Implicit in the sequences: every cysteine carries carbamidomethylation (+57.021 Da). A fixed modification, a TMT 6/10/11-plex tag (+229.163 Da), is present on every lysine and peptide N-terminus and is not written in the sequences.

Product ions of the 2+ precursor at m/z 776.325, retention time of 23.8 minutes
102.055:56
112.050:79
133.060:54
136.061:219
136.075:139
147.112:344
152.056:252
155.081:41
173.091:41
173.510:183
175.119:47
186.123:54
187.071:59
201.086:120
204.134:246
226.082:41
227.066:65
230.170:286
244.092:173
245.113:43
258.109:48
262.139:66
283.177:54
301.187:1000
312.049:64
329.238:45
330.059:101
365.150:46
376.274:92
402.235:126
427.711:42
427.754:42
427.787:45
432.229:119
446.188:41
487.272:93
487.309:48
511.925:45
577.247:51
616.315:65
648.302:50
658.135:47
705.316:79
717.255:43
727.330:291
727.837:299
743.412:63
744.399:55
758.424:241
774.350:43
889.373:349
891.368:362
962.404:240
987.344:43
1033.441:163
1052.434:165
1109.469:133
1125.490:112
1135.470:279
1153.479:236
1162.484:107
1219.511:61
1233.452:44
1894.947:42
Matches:
* AGEECDAAEGAEN - 99%
Modified residues: only the fixed ones
Calculated monoisotopic mass: 1550.6358 Da
Matched intensity: 20%
Neutral mass: 1550.635 Da
Peak labels:
102.055:56 [immonium E]
112.050:79 [unknown]
133.060:54 [y(1)]
136.061:219 [unknown]
136.075:139 [unknown]
147.112:344 [unknown]
152.056:252 [unknown]
155.081:41 [unknown]
173.091:41 [unknown]
173.510:183 [unknown]
175.119:47 [unknown]
186.123:54 [unknown]
187.071:59 [unknown]
201.086:120 [unknown]
204.134:246 [unknown]
226.082:41 [unknown]
227.066:65 [unknown]
230.170:286 [tag ion]
244.092:173 [y(2)-H2O]
245.113:43 [unknown]
258.109:48 [unknown]
262.139:66 [unknown]
283.177:54 [unknown]
301.187:1000 [unknown]
312.049:64 [unknown]
329.238:45 [unknown]
330.059:101 [unknown]
365.150:46 [unknown]
376.274:92 [unknown]
402.235:126 [unknown]
427.711:42 [unknown]
427.754:42 [unknown]
427.787:45 [unknown]
432.229:119 [unknown]
446.188:41 [unknown]
487.272:93 [b(3)]
487.309:48 [unknown]
511.925:45 [unknown]
577.247:51 [unknown]
616.315:65 [b(4)]
648.302:50 [unknown]
658.135:47 [unknown]
705.316:79 [unknown]
717.255:43 [unknown]
727.330:291 [unknown]
727.837:299 [unknown]
743.412:63 [unknown]
744.399:55 [unknown]
758.424:241 [unknown]
774.350:43 [unknown]
889.373:349 [unknown]
891.368:362 [b(6)]
962.404:240 [b(7)]
987.344:43 [unknown]
1033.441:163 [b(8)]
1052.434:165 [unknown]
1109.469:133 [unknown]
1125.490:112 [unknown]
1135.470:279 [unknown]
1153.479:236 [unknown]
1162.484:107 [b(9)]
1219.511:61 [b(10)]
1233.452:44 [unknown]
1894.947:42 [unknown]

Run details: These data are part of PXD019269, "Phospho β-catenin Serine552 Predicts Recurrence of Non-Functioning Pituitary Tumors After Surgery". The biological material was derived from Homo sapiens. SDS lysis of frozen tumour tissue, pooling per subgroup, trypsin digestion, TMT 4-plex labelling, basic pH RP fractionation into 12 fractions, TiO2 phosphopeptide enrichment; nanoLC-MS/MS on Orbitrap Fusion/Velos, HCD, data-dependent. Proteolysis: trypsin. Fragmentation | HCD.